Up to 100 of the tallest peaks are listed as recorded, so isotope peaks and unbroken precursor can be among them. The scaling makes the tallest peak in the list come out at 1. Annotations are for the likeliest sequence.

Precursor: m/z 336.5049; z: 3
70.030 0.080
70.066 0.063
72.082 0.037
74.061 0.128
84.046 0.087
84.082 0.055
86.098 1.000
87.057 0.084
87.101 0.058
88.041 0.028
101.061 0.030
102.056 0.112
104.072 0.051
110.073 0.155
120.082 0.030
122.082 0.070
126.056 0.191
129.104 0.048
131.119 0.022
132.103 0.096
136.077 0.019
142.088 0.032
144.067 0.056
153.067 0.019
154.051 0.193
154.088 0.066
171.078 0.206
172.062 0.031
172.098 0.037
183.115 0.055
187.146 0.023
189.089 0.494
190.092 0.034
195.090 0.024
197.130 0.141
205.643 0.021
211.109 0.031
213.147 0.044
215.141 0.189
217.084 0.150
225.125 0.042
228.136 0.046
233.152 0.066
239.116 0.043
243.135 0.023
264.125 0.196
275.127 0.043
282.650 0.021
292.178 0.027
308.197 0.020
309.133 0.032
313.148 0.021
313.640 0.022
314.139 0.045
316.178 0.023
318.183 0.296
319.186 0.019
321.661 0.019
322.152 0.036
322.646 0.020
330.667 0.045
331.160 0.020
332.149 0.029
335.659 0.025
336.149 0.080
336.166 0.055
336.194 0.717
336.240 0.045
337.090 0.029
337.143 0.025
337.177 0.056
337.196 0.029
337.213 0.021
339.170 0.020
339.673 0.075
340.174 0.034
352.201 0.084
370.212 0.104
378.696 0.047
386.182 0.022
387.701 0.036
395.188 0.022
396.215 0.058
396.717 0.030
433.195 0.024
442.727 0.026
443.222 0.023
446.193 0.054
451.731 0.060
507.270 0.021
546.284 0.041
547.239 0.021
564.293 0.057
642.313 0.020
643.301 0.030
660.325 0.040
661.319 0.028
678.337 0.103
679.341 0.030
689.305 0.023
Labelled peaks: 132.103 = y1; 233.152 = y2; 370.212 = y3; 507.270 = y4; 564.293 = y5; 282.650 = y5^2; 678.337 = y6; 339.673 = y6^2; 396.215 = y7^2; 217.084 = b2; 215.141 = y2-H2O; 352.201 = y3-H2O; 546.284 = y5-H2O; 660.325 = y6-H2O; 330.667 = y6-H2O^2; 331.160 = y6-NH3^2; 387.701 = y7-NH3^2; 451.731 = y8-H2O^2; 189.089 = a2; 195.090 = GH internal; 225.125 = EL-H2O internal; 228.136 = LN internal; 239.116 = HT internal; 243.135 = EL internal; 275.127 = HH internal; 309.133 = NGH internal; 332.149 = GHH internal; 433.195 = GHHT internal; 446.193 = NGHH internal; 74.061 = Imm-T; 84.046 = Imm-E-H2O; 86.098 = Imm-L/I; 87.057 = Imm-N; 102.056 = Imm-E; 110.073 = Imm-H; 87.101 = Imm-L/I 13C; 190.092 = a2 13C; 340.174 = y6^2 13C; 396.717 = y7^2 13C; 661.319 = y6-H2O 13C; 679.341 = y6 13C
Leading candidate: SELNGHHTL
P(correct): 99%
Other contenders: none in contention
Modified residues: none
Chemical formula: C42H66N14O15
Monoisotopic mass: 1006.4832 Da
Precursor error: +9.6 ppm
Intensity explained: 51%
Backbone bonds with an ion: 7 of 8
Source protein: Ubiquitin-associated protein 1 (UBAP1, Q9NZ09)
Protein's organism: Homo sapiens
Observed mass: 1006.493 Da

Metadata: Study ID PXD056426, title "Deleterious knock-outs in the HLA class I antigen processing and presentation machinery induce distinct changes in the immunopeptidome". Sample origin: Homo sapiens. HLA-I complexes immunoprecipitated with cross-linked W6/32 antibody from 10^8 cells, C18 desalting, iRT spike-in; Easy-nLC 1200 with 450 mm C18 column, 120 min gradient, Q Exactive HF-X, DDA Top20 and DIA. Conditions of this sample: strain: HAP1; material: cultured cells; extract: HLA class I immunopeptides (W6/32 immunoprecipitation). The experiment did not involve protease digestion of the sample. Ion dissociation was performed by HCD.